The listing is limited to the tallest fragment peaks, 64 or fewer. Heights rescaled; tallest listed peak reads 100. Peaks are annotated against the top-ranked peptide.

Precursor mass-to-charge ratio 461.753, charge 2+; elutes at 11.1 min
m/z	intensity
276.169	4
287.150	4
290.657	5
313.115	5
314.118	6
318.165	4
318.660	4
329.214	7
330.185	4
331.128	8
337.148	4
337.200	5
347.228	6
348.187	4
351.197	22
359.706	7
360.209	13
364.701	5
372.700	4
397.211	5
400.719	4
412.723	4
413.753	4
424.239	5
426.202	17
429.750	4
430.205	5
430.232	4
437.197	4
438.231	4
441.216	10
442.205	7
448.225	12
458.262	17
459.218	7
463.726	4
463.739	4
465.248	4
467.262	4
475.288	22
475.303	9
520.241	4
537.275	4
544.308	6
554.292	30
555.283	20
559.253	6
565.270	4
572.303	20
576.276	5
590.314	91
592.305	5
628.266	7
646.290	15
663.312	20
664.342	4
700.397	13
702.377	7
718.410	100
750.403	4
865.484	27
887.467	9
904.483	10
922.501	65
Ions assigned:
m/z 347.23: y3+
m/z 475.29: y4+
m/z 590.31: y5+
m/z 718.41: y6+
m/z 359.71: y6++
m/z 865.48: y7+
m/z 448.23: b4+
m/z 576.28: b5+
m/z 663.31: b6+
m/z 329.21: y3-H2O+
m/z 458.26: y4-NH3+
m/z 572.30: y5-H2O+
m/z 287.15: y5-NH3++
m/z 700.40: y6-H2O+
m/z 351.20: y6-NH3++
m/z 424.24: y7-H2O++
m/z 430.21: b4-H2O+
m/z 559.25: b5-NH3+
m/z 646.29: b6-NH3+
m/z 922.50: prec+
m/z 276.17: internal FK
m/z 313.12: internal DQS-H2O
m/z 331.13: internal DQS
m/z 459.22: internal KDQS
Peptide matches:
1. GFKDQSLK	0.99
Monoisotopic mass: 921.4920 Da | Explained intensity: 65% | Bonds covered: 6 of 7 | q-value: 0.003 | Species: Brucella abortus | Termini: one end was not made by the enzyme

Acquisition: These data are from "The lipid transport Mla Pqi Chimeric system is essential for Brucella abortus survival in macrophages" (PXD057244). The sample material stems from Brucella abortus. Sample conditions: material: cell lysate; extract: Strep-tag affinity pull-down of MpcA (MagStrep XT beads). Peptides were produced with trypsin as the protease. Mass spectrometer: timsTOF Pro.